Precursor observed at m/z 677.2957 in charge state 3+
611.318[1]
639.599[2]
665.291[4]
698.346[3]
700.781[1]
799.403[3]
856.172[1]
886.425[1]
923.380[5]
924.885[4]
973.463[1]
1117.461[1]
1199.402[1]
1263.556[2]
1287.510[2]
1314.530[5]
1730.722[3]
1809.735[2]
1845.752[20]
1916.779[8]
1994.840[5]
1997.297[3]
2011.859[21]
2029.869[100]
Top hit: LADGNC[Carbamidomethyl]HMTGSSTSYTATR (prob. 0.90)
Mods: carbamidomethylation on C6; Mass error: +1.1 ppm; Share of listed intensity explained: 76%; Measured neutral mass: 2028.865 Da; Specificity: one end was not made by the enzyme; Residues the ladder does not order: G4-G10, Y15-R19
What each peak is: 611.318 is y_5, 639.599 is y_18(3+), 698.346 is y_6, 799.403 is y_7, 886.425 is y_8, 923.380 is y_17(2+), 973.463 is y_9, 1314.530 is b_13-H2O, 1730.722 is y_16, 1845.752 is y_17, 1916.779 is y_18, 2029.869 is precursor

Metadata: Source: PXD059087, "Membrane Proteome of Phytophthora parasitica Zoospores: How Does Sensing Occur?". The sample was taken from Phytophthora nicotianae. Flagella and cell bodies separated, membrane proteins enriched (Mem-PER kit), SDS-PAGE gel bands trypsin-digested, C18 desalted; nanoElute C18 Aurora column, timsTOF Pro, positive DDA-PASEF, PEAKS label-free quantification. Experimental condition: material: zoospore cell body membrane fraction; time: zoospore stage; medium: V8 liquid medium, then 2% water agar for 7 days, zoospores released in water; extract: membrane-enriched (Mem-PER), SDS-PAGE gel band in-gel tryptic digest. Protein digestion was performed with trypsin. Instrument of acquisition: timsTOF Pro.